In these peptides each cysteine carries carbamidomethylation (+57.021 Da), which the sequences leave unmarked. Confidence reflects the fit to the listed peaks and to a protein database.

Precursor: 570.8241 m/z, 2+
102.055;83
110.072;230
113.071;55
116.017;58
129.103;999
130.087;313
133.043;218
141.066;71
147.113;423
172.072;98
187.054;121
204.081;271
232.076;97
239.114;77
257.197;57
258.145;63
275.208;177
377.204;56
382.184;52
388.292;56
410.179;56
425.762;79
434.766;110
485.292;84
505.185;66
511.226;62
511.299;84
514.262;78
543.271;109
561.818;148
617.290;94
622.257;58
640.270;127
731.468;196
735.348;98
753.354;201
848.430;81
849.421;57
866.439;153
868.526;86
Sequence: EHFPEILKK
P(correct): 95%
Elemental formula: C54H85N13O14
Monoisotopic mass: 1139.6339 Da
Precursor mass error: -0.2 ppm
Intensity explained: 61%
Cleavages seen: 5 of 8
Measured neutral mass: 1139.634 Da
Fragment ions:
102.055  a_1
110.072  Imm-H
129.103  y_1-18
130.087  y_1-17
147.113  y_1
239.114  a_2
257.197  y_2-18
275.208  y_2
382.184  internal-HFP
388.292  y_3
511.226  b_4
561.818  prec-18(2+)
622.257  b_5-18
640.270  b_5
735.348  b_6-18
753.354  b_6
848.430  b_7-18
866.439  b_7

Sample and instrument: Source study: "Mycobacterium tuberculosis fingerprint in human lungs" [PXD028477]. The study covers Homo sapiens and Mycobacterium tuberculosis H37Rv. Conditions of this sample: material: exhaled breath condensate; extract: total protein, trypsin digest. Digestion enzyme: trypsin. The spectra were recorded on Q Exactive HF-X.